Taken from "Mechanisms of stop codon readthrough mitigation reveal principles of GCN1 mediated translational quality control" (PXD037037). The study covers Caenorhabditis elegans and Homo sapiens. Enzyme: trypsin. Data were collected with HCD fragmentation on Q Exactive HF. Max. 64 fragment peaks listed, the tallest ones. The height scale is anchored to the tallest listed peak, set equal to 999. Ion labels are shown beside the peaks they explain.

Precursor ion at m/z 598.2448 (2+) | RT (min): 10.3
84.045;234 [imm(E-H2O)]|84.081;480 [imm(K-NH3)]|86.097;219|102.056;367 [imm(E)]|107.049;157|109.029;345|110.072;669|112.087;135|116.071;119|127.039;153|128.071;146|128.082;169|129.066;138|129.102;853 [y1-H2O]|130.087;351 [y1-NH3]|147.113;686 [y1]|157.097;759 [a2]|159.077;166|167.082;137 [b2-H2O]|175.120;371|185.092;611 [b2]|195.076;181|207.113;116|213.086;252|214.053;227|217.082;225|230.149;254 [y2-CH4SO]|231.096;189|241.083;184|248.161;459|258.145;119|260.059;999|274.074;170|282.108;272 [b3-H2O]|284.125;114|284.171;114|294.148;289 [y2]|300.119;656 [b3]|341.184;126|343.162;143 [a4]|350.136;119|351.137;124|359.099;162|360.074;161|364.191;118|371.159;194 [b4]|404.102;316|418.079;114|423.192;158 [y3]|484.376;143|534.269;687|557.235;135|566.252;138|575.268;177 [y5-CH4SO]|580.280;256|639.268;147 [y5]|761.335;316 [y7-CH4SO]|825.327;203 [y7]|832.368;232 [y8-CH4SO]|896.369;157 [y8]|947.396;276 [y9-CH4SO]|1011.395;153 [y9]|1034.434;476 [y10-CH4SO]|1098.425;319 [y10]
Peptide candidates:
#1 PSDAGETDEM[Oxidation]K (prob. 99%)
Molecular formula: C46H74N12O23S | Calculated monoisotopic mass: 1194.4710 Da | Precursor error: +3.3 ppm | Protein: Host cell factor homolog hcf-1 (hcf-1, G5EC23) | Location: 533-543 | Measured neutral mass: 1194.475 Da | Order taken from the database: G5-E6, T7-D8